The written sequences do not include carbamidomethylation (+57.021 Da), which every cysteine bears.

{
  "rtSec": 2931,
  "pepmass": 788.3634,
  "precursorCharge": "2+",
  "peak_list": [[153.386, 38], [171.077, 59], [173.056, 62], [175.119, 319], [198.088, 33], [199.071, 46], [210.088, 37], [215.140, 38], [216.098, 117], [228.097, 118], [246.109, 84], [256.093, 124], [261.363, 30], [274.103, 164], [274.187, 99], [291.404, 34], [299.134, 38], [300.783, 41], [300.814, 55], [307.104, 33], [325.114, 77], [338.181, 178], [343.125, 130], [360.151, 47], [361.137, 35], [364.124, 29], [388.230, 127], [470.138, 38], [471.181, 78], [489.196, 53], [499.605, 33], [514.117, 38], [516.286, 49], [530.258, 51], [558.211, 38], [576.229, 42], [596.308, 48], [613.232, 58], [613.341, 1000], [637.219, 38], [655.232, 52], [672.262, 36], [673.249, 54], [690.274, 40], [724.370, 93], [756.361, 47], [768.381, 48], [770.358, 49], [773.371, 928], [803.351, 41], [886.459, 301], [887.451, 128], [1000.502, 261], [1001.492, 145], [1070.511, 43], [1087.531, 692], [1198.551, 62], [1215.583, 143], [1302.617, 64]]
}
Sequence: DGTSQSNICPQNVR
Match confidence: 0.99
Modified residues: only the fixed ones
Elemental formula: C61H102N22O25S
Backbone bonds with an ion: 12 of 13
Observed mass: 1574.712 Da
Residues the ladder does not order: D1-G2
Fragment ions: 175.119 y1; 274.187 y2; 388.230 y3; 516.286 y4; 613.341 y5; 773.371 y6; 886.459 y7; 1000.502 y8; 1087.531 y9; 1215.583 y10; 1302.617 y11; 173.056 b2; 274.103 b3; 361.137 b4; 489.196 b5; 576.229 b6; 690.274 b7; 803.351 b8; 596.308 y5-NH3; 1070.511 y9-NH3; 1198.551 y10-NH3; 256.093 b3-H2O; 343.125 b4-H2O; 471.181 b5-H2O; 558.211 b6-H2O; 672.262 b7-H2O; 673.249 b7-NH3; 246.109 a3; 198.088 int. SQ-H2O; 216.098 int. SQ

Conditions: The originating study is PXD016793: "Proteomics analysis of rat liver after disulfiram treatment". Organism(s): Rattus norvegicus. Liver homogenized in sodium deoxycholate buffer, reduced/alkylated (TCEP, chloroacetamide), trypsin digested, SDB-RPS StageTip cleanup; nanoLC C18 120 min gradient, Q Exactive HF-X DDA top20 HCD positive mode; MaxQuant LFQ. Sample details: strain: Sprague-Dawley; material: liver; treatment: none (standard diet alone); dose: 0 mg/kg body weight; medium: standard diet; time: 12 weeks. Proteins were subjected to digestion with trypsin. Ions fragmented via HCD.